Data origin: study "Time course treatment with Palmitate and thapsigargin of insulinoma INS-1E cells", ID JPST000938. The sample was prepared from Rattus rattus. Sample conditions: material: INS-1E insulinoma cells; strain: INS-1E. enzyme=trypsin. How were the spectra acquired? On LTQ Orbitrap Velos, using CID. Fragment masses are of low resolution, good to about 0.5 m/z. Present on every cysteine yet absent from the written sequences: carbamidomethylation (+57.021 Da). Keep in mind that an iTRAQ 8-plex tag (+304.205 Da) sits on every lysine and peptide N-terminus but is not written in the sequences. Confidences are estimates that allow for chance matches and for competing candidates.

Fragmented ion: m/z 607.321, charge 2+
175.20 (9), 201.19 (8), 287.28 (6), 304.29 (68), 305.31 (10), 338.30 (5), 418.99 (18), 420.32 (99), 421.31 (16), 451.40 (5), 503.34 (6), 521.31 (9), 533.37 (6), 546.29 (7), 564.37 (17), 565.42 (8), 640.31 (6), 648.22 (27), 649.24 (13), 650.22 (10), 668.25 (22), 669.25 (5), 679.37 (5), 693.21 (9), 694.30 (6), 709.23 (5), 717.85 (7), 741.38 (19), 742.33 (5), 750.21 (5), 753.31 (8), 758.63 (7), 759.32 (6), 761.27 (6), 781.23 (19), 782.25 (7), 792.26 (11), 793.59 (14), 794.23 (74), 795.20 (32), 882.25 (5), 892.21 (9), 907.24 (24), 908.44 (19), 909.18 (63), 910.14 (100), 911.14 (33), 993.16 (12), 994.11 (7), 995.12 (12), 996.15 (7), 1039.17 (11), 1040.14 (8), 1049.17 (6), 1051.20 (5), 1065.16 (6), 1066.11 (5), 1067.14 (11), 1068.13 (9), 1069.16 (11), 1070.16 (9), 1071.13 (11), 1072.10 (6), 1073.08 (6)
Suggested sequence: DTFIEER
Certainty: 99%
Formula: C46[13C]7H84N13[15N]O18 | Theoretical neutral mass: 1212.6293 Da | Backbone bonds with an ion: 6 of 6 | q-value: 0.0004 | Precursor neutral mass: 1212.627 Da | Order not shown by the fragments: none
Ions assigned:
ion	m/z
y1	175.20
y2	304.29
y4	546.29
y5	693.21
y6	794.23
b1	420.32
b2	521.31
b3	668.25
b4	781.23
b5	910.14
b6	1039.17
b5-H2O	892.21
a3	640.31
a4	753.31
a5	882.25
b1 isotope	421.31
b3 isotope	669.25
b4 isotope	782.25
y6 isotope	795.20
b5 isotope	911.14
b6 isotope	1040.14